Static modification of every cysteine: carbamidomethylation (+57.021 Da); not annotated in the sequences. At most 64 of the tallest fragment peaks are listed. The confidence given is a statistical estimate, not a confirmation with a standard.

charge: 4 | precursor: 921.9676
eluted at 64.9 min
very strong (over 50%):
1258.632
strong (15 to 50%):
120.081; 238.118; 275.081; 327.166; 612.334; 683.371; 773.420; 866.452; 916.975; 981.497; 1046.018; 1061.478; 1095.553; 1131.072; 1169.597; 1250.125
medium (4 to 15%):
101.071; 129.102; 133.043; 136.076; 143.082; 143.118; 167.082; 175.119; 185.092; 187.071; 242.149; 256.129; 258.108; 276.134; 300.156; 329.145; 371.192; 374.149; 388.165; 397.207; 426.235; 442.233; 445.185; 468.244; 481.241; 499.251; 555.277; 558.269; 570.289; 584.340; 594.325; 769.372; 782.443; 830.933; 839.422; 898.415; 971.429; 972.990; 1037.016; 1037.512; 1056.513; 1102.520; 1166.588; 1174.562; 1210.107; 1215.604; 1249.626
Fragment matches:
- 133.043: C(cam) immonium
- 136.076: Y immonium
- 143.082: b2
- 167.082: internal PS-H2O
- 175.119: y1
- 185.092: internal PS
- 187.071: internal GE
- 238.118: internal PSA-H2O
- 242.149: internal GIA
- 256.129: internal PSA
- 258.108: internal AGE
- 275.081: internal CN
- 300.156: internal GEL
- 327.166: internal PSAA
- 329.145: b4
- 371.192: internal AGEL
- 374.149: internal VCN
- 388.165: internal CNI
- 426.235: internal PSAAV
- 442.233: b5
- 445.185: internal AVCN
- 481.241: b6-H2O
- 499.251: b6
- 555.277: internal PSAAVE
- 584.340: a7
- 594.325: b7-H2O
- 612.334: b7
- 683.371: b8
- 773.420: y12 2+
- 782.443: b9
- 830.933: y13 2+
- 839.422: y22 3+
- 866.452: y14 2+
- 916.975: y15 2+
- 972.990: y16-NH3 2+
- 981.497: y16 2+
- 1037.016: y17-H2O 2+
- 1037.512: y17-NH3 2+
- 1046.018: y17 2+
- 1056.513: b11
- 1095.553: y18 2+
- 1131.072: y19 2+
- 1166.588: y20 2+
- 1169.597: b12
- 1210.107: y21 2+
- 1249.626: b13-NH3
- 1250.125: y22-NH3 2+
- 1258.632: y22 2+
Rank 1: AAGELGIAVCNIPSAAVEETADSTICHILNLYRR [99%]
Calculated mass: 3683.8400 Da; Backbone bonds with an ion: 20 of 33; From protein: C-terminal-binding protein 2 (CTBP2, P56545); Taxon: Homo sapiens; Neutral mass: 3683.841 Da

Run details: Origin (species): Homo sapiens. Recorded for this sample: strain: HEK293; material: cells; extract: total proteome; method: SILAC labelling; fraction: 04. Enzymatic digestion was performed using trypsin. Ion dissociation was performed by HCD.